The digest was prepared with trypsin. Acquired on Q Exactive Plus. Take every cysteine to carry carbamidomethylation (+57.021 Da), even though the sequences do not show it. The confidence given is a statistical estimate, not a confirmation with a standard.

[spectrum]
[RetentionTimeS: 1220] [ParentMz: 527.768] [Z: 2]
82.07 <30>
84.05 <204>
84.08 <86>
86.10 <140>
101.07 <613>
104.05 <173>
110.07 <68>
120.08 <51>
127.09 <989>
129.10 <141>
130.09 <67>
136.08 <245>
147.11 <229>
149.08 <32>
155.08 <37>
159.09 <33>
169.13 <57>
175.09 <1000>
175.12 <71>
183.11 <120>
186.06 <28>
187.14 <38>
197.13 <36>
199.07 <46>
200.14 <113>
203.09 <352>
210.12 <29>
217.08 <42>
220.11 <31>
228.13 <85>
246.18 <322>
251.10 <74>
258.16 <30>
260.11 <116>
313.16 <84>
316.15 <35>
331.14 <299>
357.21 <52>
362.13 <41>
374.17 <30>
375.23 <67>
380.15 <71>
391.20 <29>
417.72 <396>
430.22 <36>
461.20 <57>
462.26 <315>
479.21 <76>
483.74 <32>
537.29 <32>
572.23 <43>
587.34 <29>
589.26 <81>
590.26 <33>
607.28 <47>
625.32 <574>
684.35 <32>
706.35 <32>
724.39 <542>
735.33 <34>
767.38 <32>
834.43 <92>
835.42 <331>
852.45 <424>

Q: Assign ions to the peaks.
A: 147.11 [y(1)] | 246.18 [y(2)] | 375.23 [y(3)] | 462.26 [y(4)] | 625.32 [y(5)] | 313.16 [y(5)^2] | 724.39 [y(6)] | 852.45 [y(7)] | 203.09 [b(2)] | 331.14 [b(3)] | 430.22 [b(4)] | 129.10 [y(1)-H2O] | 130.09 [y(1)-NH3] | 357.21 [y(3)-H2O] | 834.43 [y(7)-H2O] | 835.42 [y(7)-NH3] | 417.72 [y(7)-H2O^2] | 483.74 [y(8)-NH3^2] | 175.09 [a(2)] | 199.07 [internal-SE-H2O] | 200.14 [internal-QV-CO] | 217.08 [internal-SE] | 228.13 [internal-QV] | 251.10 [internal-YS] | 260.11 [internal-MQ] | 316.15 [internal-SEV] | 362.13 [internal-YSE-H2O] | 380.15 [internal-YSE] | 391.20 [internal-QVY] | 479.21 [internal-VYSE] | 84.05 [immonium E-H2O] | 84.08 [immonium K-NH3] | 101.07 [immonium Q] | 104.05 [immonium M] | 136.08 [immonium Y]

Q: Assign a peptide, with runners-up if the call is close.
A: AMQVYSEVK
Confidence: very high

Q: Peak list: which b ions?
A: b2, b3 and b4.

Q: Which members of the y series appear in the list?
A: y1, y2, y3, y4, y5, y6 and y7.

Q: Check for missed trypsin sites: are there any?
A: No site was missed.

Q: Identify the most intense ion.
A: Peak m/z 175.09 -> a(2): the first 2 residues (AM), charge 1+, minus CO.